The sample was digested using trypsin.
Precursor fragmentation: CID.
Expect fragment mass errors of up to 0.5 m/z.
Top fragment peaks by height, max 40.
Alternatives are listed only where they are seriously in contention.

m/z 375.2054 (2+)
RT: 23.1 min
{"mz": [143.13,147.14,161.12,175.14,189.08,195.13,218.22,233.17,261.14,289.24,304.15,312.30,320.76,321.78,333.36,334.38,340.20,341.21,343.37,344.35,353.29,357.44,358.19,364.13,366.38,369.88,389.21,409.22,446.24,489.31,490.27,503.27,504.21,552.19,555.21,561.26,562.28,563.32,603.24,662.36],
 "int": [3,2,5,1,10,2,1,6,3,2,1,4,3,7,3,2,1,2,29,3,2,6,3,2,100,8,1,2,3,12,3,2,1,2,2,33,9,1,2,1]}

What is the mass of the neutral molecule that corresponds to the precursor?
748.396 Da, i.e. (m/z − 1.00728) × 2.

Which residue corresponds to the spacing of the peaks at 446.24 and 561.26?
The residue mass of aspartate (D) is 115.03, which matches the gap of 115.02.

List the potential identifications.
STDISVK, 99%

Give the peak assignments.
147.14 is y1, 446.24 is y4, 561.26 is y5, 189.08 is b2, 603.24 is b6, 161.12 is a2, 366.38 is p-H2O²⁺, 562.28 is y5 13C